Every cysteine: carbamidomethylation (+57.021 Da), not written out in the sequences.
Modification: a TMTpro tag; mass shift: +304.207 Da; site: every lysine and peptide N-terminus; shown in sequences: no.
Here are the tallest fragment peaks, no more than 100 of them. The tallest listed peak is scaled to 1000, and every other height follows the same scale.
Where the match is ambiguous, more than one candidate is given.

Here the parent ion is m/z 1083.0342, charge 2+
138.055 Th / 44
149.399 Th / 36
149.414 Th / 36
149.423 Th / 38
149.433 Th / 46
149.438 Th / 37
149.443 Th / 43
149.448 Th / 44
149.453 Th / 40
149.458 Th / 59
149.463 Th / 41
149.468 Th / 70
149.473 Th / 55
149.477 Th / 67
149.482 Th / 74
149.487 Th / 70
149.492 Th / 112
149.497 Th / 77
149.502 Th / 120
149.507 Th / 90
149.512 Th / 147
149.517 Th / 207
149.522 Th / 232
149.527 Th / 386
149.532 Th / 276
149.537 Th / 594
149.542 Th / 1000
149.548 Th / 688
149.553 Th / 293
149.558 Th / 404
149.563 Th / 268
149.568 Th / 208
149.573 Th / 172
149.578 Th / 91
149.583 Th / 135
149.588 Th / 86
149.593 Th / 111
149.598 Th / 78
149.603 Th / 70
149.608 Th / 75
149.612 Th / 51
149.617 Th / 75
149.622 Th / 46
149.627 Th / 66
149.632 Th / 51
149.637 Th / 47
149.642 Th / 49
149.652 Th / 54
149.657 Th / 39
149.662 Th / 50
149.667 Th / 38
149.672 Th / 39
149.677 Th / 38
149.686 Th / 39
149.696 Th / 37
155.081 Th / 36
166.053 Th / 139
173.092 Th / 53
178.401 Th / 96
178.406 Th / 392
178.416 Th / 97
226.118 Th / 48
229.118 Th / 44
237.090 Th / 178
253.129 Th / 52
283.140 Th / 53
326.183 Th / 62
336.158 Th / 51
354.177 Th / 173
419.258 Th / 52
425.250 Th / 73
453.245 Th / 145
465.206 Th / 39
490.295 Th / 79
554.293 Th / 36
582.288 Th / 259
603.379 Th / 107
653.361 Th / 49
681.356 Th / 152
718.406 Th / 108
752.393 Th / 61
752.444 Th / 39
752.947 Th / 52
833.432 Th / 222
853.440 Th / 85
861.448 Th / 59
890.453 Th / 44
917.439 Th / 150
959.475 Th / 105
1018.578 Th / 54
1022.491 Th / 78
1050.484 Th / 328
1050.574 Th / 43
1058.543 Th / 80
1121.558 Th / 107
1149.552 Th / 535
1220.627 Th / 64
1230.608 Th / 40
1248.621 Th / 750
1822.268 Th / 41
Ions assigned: 166.053: y1 +M[+15.9949], 237.090: y2 +A, 336.158: y3 +V, 465.206: y4 +E, 917.439: y10, 419.258: b1 +N, 490.295: b2 +A, 603.379: b3 +I, 718.406: b4 +D, 833.432: b5 +D, 890.453: b6 +G, 1050.484: b7 +C, 1149.552: b8 +V, 1248.621: b9 +V, 173.092: y2-CH4SO, 853.440: y10-CH4SO, 1230.608: b9-H2O, 1022.491: a7, 1121.558: a8, 1220.627: a9, 226.118: int(PGA), 283.140: int(PGAG), 354.177: int(PGAGA), 453.245: int(PGAGAV)
Peptide call: NAIDDGCVVPGAGAVEVAM[+15.9949], probability 99%
Share of listed intensity explained: 28% | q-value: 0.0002 | Protein: T-complex protein 1 subunit zeta (CCT6A, P40227) | Location: 400-418 | Taxon: Homo sapiens

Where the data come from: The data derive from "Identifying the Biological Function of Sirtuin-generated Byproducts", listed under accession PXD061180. The sample derives from Homo sapiens. The sample: strain: HCT116; material: cell lysate; extract: soluble fraction after 48-58 °C heat gradient; multiplexed treatments: water control, O-acetyl-ADP-ribose, ADP-ribose, nicotinamide, NAD, AMP (1 mM each). The digesting enzyme was trypsin. Acquisition: HCD on Orbitrap Fusion Lumos.